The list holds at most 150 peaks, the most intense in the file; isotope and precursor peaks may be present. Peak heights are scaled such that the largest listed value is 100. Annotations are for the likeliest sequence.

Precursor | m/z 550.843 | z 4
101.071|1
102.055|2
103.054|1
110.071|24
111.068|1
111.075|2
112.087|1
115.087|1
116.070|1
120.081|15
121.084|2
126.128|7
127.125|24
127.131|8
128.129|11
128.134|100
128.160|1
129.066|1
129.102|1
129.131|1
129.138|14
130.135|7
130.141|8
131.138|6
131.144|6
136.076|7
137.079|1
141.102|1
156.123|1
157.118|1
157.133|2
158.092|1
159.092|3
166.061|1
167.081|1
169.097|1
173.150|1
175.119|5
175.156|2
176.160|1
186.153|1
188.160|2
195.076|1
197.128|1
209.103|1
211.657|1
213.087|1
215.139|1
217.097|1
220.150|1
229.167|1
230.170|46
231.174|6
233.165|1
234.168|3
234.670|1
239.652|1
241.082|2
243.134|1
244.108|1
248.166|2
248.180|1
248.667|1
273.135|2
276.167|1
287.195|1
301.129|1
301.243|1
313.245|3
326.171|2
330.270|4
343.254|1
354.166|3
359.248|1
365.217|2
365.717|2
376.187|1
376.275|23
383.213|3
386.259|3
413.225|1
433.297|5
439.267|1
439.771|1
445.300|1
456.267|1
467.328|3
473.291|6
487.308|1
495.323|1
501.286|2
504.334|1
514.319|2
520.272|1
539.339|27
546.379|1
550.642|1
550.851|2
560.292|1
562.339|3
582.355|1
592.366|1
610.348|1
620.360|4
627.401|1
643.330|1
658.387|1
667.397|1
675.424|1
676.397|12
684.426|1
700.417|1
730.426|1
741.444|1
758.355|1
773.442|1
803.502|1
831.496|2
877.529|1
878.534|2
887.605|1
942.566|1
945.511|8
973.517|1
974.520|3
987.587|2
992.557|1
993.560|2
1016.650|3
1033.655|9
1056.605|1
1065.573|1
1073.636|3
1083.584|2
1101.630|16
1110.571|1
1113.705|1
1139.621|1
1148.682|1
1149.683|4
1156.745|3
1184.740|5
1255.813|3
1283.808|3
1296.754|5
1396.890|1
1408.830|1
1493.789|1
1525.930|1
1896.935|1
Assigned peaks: y1 (376.275), y2 (433.297), y3 (562.339), y4 (675.424), b4 (887.605), b5 (1016.650), b6 (1113.705), b7 (1184.740), b8 (1283.808), b9 (1396.890), b10 (1525.930), y1-NH3 (359.248), a7 (1156.745), a8 (1255.813), Imm-E (102.055), cleaved tag (230.170), tag reporter (126.128), tag reporter (127.125), tag reporter (127.131), tag reporter (128.129), tag reporter (128.134), tag reporter (129.131), tag reporter (129.138), tag reporter (130.135), tag reporter (130.141), tag reporter (131.138), tag reporter (131.144), cleaved tag isotope (231.174)
Peptide: ATK(+229.16)K(+229.16)EPAVLELEGK(+229.16)
Confidence: strong
Mods: a TMT 6/10/11-plex tag on K3, a TMT 6/10/11-plex tag on K4 and a TMT 6/10/11-plex tag on K14
Molecular formula: C91[13C]12H177N20[15N]3O28
Calculated monoisotopic mass: 2199.3447 Da
Backbone bonds with an ion: 10 of 13
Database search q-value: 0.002
Protein's organism: Homo sapiens
Precursor neutral mass: 2199.343 Da

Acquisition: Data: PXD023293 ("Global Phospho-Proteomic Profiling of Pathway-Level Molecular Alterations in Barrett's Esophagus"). Material from Homo sapiens was analysed. Conditions of this sample: material: esophageal biopsy; multiplexed: Barrett's esophagus, paired adjacent normal and non-Barrett's control biopsies. The peptides come from proteins digested with trypsin. MS instrument: Q Exactive HF-X. Fragment peaks have been charge-reduced to 1+ wherever their charge could be determined.